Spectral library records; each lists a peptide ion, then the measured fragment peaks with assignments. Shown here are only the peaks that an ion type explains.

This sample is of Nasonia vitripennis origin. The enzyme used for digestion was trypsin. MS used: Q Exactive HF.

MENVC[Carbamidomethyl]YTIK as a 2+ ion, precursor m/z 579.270
BEGIN PEAKS
	[897.439, 13] y7
	[684.333, 13] y5
	[375.130, 6] b3
	[261.088, 12] b2
	[242.185, 6] y2-H2O
	[233.094, 20] a2
	[147.113, 52] y1
	[136.075, 66] Y immonium
	[130.086, 21] y1-NH3
	[129.102, 100] y1-H2O
	[104.053, 23] M immonium
	[102.055, 25] E immonium
	[87.055, 5] N immonium
	[86.097, 97] L/I immonium
	[84.081, 48] K-NH3 immonium
	[84.045, 30] E-H2O immonium
END PEAKS
Conf.: 99%

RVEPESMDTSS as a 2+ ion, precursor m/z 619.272
BEGIN PEAKS
	[1045.462, 37] b9
	[1027.452, 23] b9-H2O
	[944.413, 100] b8
	[829.385, 49] b7
	[801.391, 18] a7
	[698.346, 58] b6
	[680.336, 16] b6-H2O
	[611.315, 49] b5
	[560.201, 13] internal PESMD
	[557.745, 20] b10-H2O²⁺
	[523.235, 10] b9²⁺
	[514.230, 11] b9-H2O²⁺
	[385.219, 68] b3
	[334.106, 11] internal SMD
	[297.155, 14] b5-H2O²⁺
	[247.075, 9] internal MD
	[217.081, 12] internal ES
	[199.071, 14] internal ES-H2O
	[193.082, 60] y2
	[189.087, 23] internal TS
	[175.071, 24] y2-H2O
	[171.076, 25] internal TS-H2O
	[106.050, 16] y1
	[104.053, 40] M immonium
	[102.056, 7] E immonium
END PEAKS
Conf.: 99%

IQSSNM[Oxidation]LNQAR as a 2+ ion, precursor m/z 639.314
BEGIN PEAKS
	[1036.482, 100] y9
	[1019.451, 18] y9-NH3
	[972.484, 74] y9-CH4SO
	[949.449, 19] y8
	[885.452, 13] y8-CH4SO
	[862.417, 12] y7
	[748.372, 9] y6
	[601.344, 18] y5
	[573.772, 25] y10-H2O²⁺
	[488.257, 23] y4
	[470.245, 12] y4-H2O
	[329.180, 17] b3
	[246.155, 14] y2
	[242.149, 67] b2
	[225.123, 30] b2-NH3
	[175.119, 34] y1
	[101.071, 35] Q immonium
END PEAKS
Conf.: 99%